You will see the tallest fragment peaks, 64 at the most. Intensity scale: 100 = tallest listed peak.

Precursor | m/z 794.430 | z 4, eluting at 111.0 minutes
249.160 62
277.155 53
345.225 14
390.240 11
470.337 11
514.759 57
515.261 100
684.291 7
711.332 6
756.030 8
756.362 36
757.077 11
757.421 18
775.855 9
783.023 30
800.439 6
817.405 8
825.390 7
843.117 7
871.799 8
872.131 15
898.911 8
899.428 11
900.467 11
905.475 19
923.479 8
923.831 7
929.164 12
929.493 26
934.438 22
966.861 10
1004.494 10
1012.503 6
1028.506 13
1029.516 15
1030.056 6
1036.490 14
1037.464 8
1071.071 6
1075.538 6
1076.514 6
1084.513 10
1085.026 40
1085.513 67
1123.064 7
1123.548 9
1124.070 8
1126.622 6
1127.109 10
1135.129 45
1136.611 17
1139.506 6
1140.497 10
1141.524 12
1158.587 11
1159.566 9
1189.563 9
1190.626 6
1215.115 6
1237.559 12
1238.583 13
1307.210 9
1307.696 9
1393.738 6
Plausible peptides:
1. YLIATSEQPIAALHRDEWLRPEDLPIK, probability 90%
Chemical formula: C145H228N38O42
Matched intensity: 30%
Bond coverage: 7 of 26
From protein: Serine--tRNA ligase, cytoplasmic (Sars1, P26638)
Residues: 267-293
Order taken from the database: Y1-L2, S6-Q8, P9-I10, A11-D23, L24-K27
Fragment annotation:
249.160 62 a2
277.155 53 b2
345.225 14 unknown
390.240 11 b3
470.337 11 y4
514.759 57 unknown
515.261 100 unknown
684.291 7 unknown
711.332 6 unknown
756.030 8 unknown
756.362 36 unknown
757.077 11 y19+++
757.421 18 unknown
775.855 9 unknown
783.023 30 unknown
800.439 6 unknown
817.405 8 unknown
825.390 7 unknown
843.117 7 unknown
871.799 8 y22+++
872.131 15 y22+++ 13C
898.911 8 unknown
899.428 11 unknown
900.467 11 unknown
905.475 19 y23+++
923.479 8 unknown
923.831 7 unknown
929.164 12 y24+++
929.493 26 y24+++ 13C
934.438 22 unknown
966.861 10 y25+++
1004.494 10 unknown
1012.503 6 unknown
1028.506 13 unknown
1029.516 15 unknown
1030.056 6 y17++
1036.490 14 unknown
1037.464 8 unknown
1071.071 6 unknown
1075.538 6 unknown
1076.514 6 unknown
1084.513 10 unknown
1085.026 40 unknown
1085.513 67 unknown
1123.064 7 unknown
1123.548 9 unknown
1124.070 8 unknown
1126.622 6 y19-NH3++
1127.109 10 unknown
1135.129 45 y19++
1136.611 17 unknown
1139.506 6 unknown
1140.497 10 unknown
1141.524 12 unknown
1158.587 11 unknown
1159.566 9 unknown
1189.563 9 unknown
1190.626 6 y20-NH3++
1215.115 6 unknown
1237.559 12 unknown
1238.583 13 unknown
1307.210 9 y22++
1307.696 9 unknown
1393.738 6 unknown

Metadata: The sample originates from Mus musculus. Digestion of the proteins employed trypsin. For these measurements the instrument was Orbitrap Exploris 480 and fragmentation was done by HCD.